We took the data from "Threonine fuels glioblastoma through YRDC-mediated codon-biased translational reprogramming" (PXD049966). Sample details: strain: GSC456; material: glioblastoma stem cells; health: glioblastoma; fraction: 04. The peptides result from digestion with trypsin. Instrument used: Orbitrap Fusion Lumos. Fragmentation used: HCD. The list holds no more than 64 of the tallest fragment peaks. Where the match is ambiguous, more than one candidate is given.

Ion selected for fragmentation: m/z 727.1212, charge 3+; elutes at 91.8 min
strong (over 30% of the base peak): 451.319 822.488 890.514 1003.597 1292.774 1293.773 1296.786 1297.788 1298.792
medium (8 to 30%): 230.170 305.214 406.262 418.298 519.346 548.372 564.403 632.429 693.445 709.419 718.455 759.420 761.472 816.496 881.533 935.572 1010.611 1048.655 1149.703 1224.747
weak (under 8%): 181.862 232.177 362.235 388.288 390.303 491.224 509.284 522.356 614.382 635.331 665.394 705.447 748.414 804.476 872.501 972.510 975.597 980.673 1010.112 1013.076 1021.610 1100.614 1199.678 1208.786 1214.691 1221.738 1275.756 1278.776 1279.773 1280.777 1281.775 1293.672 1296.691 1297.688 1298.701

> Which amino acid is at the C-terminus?
Residue: lysine (K).

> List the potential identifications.
1) (tmtpro)-LPEDLVEVK(tmtpro)PK(tmtpro) | near certain

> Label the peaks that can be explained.
451.319: y1, 548.372: y2, 980.673: y3, 1208.786: y5, 881.533: y10++, 418.298: b1, 759.420: b4, 872.501: b5, 1100.614: b7, 1199.678: b8, 816.496: b9++, 390.303: a1, 305.214: intact tag

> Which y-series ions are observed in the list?
y1, y2, y3, y5 and y10.